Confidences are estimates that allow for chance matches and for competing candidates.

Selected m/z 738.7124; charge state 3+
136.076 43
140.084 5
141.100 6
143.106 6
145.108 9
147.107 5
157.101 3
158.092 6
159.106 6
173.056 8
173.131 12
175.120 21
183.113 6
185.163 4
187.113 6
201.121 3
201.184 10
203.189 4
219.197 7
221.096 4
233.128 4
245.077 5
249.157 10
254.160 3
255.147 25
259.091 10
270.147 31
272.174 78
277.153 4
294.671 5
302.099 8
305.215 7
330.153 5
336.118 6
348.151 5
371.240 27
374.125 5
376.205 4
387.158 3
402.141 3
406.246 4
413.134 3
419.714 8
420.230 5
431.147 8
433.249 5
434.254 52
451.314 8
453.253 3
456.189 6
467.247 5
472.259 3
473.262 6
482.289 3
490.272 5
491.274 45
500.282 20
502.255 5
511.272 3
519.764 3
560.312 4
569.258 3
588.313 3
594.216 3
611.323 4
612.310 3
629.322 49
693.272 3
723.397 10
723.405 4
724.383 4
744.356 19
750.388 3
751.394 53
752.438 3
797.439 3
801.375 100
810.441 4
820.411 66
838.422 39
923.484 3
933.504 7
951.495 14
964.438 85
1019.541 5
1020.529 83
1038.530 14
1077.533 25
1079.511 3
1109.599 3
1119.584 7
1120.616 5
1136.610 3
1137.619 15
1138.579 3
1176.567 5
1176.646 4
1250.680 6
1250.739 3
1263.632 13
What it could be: {"[iTRAQ8plex]-EGPYSISVLYGDEEVPR": 0.99}
Modifications: an iTRAQ 8-plex tag on the N-terminus
Molecular formula: C92[13C]7H152N23[15N]O33
Calculated monoisotopic mass: 2213.1159 Da
Error: -0.2 ppm
Intensity explained: 77%
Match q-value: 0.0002
Protein: Filamin-A (FLNA, P21333)
Neutral mass: 2213.115 Da
Residues the ladder does not order: P3-Y4
Labelled peaks: 175.120 is y1, 272.174 is y2, 371.240 is y3, 500.282 is y4, 629.322 is y5, 744.356 is y6, 801.375 is y7, 964.438 is y8, 1077.533 is y9, 1176.567 is y10, 1263.632 is y11, 434.254 is b1, 491.274 is b2, 751.394 is b4, 838.422 is b5, 951.495 is b6, 1038.530 is b7, 1137.619 is b8, 1250.680 is b9, 158.092 is y1-NH3, 254.160 is y2-H2O, 255.147 is y2-NH3, 611.323 is y5-H2O, 612.310 is y5-NH3, 473.262 is b2-H2O, 820.411 is b5-H2O, 933.504 is b6-H2O, 1020.529 is b7-H2O, 1119.584 is b8-H2O, 723.397 is a4, 173.056 is internal-GD, 245.077 is internal-DE, 249.157 is internal-LY-CO, 259.091 is internal-EE, 277.153 is internal-LY, 302.099 is internal-GDE, 336.118 is internal-YGD, 136.076 is immonium Y, 305.215 is cleaved tag

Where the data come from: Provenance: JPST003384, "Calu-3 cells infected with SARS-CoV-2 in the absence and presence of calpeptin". Origin (species): Homo sapiens. Sample details: strain: Calu-3; material: cells. Proteins were cut into peptides with trypsin. These spectra were measured on TripleTOF 5600.